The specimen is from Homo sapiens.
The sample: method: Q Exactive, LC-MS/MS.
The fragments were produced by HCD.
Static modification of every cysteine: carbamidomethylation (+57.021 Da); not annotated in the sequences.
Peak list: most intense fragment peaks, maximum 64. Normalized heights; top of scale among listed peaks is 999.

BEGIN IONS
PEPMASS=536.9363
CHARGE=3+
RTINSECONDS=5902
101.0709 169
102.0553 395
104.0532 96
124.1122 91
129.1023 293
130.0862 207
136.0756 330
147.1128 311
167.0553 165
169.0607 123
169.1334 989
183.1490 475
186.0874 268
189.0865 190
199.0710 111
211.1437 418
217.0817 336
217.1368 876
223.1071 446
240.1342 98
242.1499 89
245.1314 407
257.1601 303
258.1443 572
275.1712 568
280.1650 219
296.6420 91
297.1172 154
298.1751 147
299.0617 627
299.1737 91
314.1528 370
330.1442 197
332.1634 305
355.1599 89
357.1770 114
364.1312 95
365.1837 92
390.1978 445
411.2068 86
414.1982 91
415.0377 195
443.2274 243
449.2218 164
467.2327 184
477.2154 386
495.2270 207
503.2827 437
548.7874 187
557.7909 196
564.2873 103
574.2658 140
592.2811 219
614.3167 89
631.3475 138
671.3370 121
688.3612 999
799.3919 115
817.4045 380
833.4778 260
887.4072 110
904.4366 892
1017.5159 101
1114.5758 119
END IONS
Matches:
1) LMSYPLSEGQLDQK: 0.99
Formula: C70H113N17O24S; Calculated mass: 1607.7865 Da; Matched intensity: 75%; Backbone bonds with an ion: 11 of 13; Protein: Liver carboxylesterase 1 (CES1, P23141); Residues: 363-376; Species: Homo sapiens; Neutral mass: 1607.787 Da
Fragment matches:
* 101.0709 = immonium Q
* 102.0553 = immonium E
* 104.0532 = immonium M
* 129.1023 = y1-H2O
* 130.0862 = y1-NH3
* 136.0756 = immonium Y
* 147.1128 = y1
* 183.1490 = int PL-CO
* 186.0874 = int GQ
* 189.0865 = int SE-CO
* 199.0710 = int SE-H2O
* 211.1437 = int PL
* 217.0817 = int SE
* 217.1368 = a2
* 242.1499 = int QL
* 245.1314 = b2
* 257.1601 = y2-H2O
* 258.1443 = y2-NH3
* 275.1712 = y2
* 280.1650 = int PLS-H2O
* 298.1751 = int PLS
* 299.1737 = int GQL
* 314.1528 = b3-H2O
* 332.1634 = b3
* 357.1770 = int QLD
* 390.1978 = y3
* 414.1982 = int GQLD
* 467.2327 = a4
* 477.2154 = b4-H2O
* 495.2270 = b4
* 503.2827 = y4
* 548.7874 = y10-H2O(2+)
* 557.7909 = y10(2+)
* 564.2873 = a5
* 574.2658 = b5-H2O
* 592.2811 = b5
* 614.3167 = y5-NH3
* 671.3370 = y6-NH3
* 688.3612 = y6
* 799.3919 = y7-H2O
* 817.4045 = y7
* 887.4072 = y8-NH3
* 904.4366 = y8
* 1017.5159 = y9
* 1114.5758 = y10